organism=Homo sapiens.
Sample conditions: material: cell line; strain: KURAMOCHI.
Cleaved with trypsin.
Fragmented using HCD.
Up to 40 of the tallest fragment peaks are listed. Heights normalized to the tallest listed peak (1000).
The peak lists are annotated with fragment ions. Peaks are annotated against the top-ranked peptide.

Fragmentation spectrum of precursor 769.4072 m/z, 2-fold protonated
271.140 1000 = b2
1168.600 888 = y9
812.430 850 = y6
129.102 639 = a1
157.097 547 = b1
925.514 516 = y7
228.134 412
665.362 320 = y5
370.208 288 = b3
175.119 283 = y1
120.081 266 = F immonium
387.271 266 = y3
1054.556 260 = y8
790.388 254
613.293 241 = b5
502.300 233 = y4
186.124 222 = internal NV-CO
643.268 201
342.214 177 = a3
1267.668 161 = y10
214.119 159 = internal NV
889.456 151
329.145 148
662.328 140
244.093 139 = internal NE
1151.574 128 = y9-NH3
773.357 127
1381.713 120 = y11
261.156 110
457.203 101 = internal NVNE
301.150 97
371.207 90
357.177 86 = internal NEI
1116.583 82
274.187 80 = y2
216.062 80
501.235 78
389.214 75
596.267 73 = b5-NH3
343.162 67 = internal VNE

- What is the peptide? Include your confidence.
  1. [Carbamyl]-INVNEIFYDLVR: 0.99

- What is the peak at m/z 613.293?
  Peak at m/z 613.293, assigned b5: the first 5 residues (INVNE), charge 1+.